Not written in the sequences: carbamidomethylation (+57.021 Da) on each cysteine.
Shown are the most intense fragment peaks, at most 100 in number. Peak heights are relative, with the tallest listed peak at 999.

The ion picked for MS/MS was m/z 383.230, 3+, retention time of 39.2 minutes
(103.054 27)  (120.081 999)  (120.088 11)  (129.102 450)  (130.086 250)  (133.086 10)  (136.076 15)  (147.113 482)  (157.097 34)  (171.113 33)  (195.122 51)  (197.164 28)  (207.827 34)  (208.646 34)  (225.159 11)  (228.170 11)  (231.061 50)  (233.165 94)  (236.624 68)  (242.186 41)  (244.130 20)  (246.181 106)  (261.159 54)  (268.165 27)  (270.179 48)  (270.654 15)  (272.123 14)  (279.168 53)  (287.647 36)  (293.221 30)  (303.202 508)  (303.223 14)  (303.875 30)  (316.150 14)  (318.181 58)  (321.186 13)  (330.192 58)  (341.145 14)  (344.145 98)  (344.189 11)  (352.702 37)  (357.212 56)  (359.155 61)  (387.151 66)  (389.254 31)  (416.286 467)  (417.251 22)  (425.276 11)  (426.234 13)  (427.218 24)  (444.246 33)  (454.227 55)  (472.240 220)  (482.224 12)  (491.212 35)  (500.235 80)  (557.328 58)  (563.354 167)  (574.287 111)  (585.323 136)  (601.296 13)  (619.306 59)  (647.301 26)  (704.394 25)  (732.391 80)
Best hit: LKDDLFLGVK, probability 99%
Mods: none | Chemical formula: C54H90N12O15 | Share of listed intensity explained: 83% | Cleavages seen: 8 of 9 | Protein match: Histone-lysine N-methyltransferase SMYD1 (SMYD1, Q8NB12) | Residues: 283-292 | Species: Homo sapiens | Observed mass: 1146.668 Da
Fragment assignments: 120.081 imm(F), 129.102 y1-H2O, 130.086 y1-NH3, 147.113 y1, 157.097 int GV, 171.113 int LG, 208.646 y4 2+, 225.159 b2-NH3, 228.170 y2-H2O, 231.061 int DD, 233.165 int LF-CO, 236.624 b4 2+, 242.186 b2, 244.130 int KD, 246.181 y2, 261.159 int LF, 270.179 int LGV, 303.202 y3, 318.181 int FLG, 344.145 int DDL, 357.212 b3, 359.155 int KDD, 416.286 y4, 417.251 int FLGV, 444.246 a4, 454.227 b4-H2O, 472.240 b4, 491.212 int DDLF, 557.328 a5, 563.354 y5, 585.323 b5, 704.394 a6, 732.391 b6

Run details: The specimen is from Homo sapiens. The sample: material: right atrium biopsy; clinical group: mitral valve regurgitation; fraction: 10. Digest: trypsin. Acquisition: HCD on Q Exactive.